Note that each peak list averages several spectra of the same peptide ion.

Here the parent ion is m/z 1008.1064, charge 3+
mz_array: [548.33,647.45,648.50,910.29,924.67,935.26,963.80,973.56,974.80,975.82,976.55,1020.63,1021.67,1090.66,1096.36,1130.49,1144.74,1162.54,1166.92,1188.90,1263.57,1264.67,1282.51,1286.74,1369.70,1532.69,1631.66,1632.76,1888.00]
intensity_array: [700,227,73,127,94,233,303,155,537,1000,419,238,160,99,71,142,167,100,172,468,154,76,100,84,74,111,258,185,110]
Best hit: DVFTNDEVC(+57.02)SDSYVQQDPFEVPEFR [high]
Chemical formula: C132H188N32O48S
Monoisotopic mass: 3021.2974 Da
Cleavages seen: 10 of 24
Source protein: Translationally-controlled tumor protein homolog (TCTP, Q8I3Z5)
Taxon: Plasmodium falciparum
Stretches of unproven order: D1-D11, P18-E20, E23-R25
Fragment assignments: 548.33 = y4, 647.45 = y5, 1020.63 = y8, 1263.57 = y10, 1282.51 = b11, 1369.70 = b12, 1532.69 = b13, 1631.66 = b14, 1888.00 = b16, 1188.90 = b20²⁺, 1286.74 = b22²⁺, 648.50 = y5+i, 1021.67 = y8+i, 1264.67 = y10+i, 1632.76 = b14+i

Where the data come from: Species sampled: Plasmodium falciparum. Acquired with CID fragmentation. Fragment m/z values are accurate only to about 0.5.